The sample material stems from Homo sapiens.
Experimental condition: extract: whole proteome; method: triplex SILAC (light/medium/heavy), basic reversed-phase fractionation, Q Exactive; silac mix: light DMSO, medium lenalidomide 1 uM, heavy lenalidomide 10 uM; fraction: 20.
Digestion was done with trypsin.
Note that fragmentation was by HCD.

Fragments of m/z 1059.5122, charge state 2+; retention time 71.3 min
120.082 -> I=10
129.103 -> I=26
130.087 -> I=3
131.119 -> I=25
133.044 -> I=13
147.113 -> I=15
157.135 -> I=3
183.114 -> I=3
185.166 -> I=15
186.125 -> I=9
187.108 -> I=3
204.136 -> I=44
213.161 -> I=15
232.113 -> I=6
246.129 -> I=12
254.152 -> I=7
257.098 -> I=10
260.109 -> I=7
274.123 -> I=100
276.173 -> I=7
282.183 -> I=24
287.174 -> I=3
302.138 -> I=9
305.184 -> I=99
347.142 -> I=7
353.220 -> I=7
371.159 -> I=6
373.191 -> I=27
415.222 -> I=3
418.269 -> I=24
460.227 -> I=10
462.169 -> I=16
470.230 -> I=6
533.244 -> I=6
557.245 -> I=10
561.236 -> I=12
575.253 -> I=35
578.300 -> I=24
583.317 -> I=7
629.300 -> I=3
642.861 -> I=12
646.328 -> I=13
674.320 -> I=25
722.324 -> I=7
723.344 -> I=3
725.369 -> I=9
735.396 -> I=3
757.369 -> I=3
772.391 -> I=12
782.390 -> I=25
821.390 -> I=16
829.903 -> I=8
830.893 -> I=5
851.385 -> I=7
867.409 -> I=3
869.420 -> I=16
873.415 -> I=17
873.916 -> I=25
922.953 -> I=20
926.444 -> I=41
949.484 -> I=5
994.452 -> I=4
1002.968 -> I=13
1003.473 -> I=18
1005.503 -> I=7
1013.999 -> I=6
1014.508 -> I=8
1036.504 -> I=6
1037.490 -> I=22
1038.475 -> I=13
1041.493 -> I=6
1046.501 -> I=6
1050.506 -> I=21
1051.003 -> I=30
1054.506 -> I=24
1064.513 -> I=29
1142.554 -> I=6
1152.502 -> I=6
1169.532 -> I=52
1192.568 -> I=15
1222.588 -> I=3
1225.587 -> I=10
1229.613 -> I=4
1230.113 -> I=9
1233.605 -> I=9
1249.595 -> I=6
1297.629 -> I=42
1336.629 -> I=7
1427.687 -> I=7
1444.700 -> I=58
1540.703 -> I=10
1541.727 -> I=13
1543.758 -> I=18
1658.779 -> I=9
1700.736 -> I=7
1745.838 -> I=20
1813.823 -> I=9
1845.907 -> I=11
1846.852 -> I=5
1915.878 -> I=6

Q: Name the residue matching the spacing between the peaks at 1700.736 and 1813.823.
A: Difference 113.087, in line with leucine or isoleucine (L/I) (residue mass 113.084).

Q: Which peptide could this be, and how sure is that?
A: LC[Carbamidomethyl]VSDVFKDQGSGFC[Carbamidomethyl]ITGK, probability 99%

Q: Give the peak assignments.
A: y1 147.113, y2 204.136, y3 305.184, y4 418.269, y5 578.300, y6 725.369, y7 782.390, y8 869.420, y9 926.444, y10 1054.506, y11 1169.532, y12 1297.629, y13 1444.700, y14 1543.758, y14^2 772.391, y15 1658.779, y15^2 829.903, y16 1745.838, y16^2 873.415, y17^2 922.953, y18^2 1002.968, b2 274.123, b3 373.191, b4 460.227, b5 575.253, b6 674.320, b7 821.390, b8 949.484, b9 1064.513, b10 1192.568, b11 1249.595, b12 1336.629, b14 1540.703, b15 1700.736, b16 1813.823, y1-H2O 129.103, y1-NH3 130.087, y2-H2O 186.125, y2-NH3 187.108, y3-H2O 287.174, y10-H2O 1036.504, y10-NH3 1037.490, y11-NH3 1152.502, y13-NH3 1427.687, y18-NH3^2 994.452, b5-H2O 557.245, b9-H2O 1046.501, a2 246.129, a6 646.328, precursor-H2O^2 1050.506, precursor-NH3^2 1051.003, internal C[Carbamidomethyl]V-CO 232.113, internal C[Carbamidomethyl]V 260.109, internal FK 276.173, internal VSD 302.138, internal C[Carbamidomethyl]VS 347.142, internal C[Carbamidomethyl]VSD 462.169, F immonium 120.082, C(cam) immonium 133.044, y16^2 isotope 873.916, y18^2 isotope 1003.473

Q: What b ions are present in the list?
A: b2, b3, b4, b5, b6, b7, b8, b9, b10, b11, b12, b14, b15 and b16.

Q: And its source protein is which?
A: HBS1-like protein (HBS1L, Q9Y450), residues 490 to 508.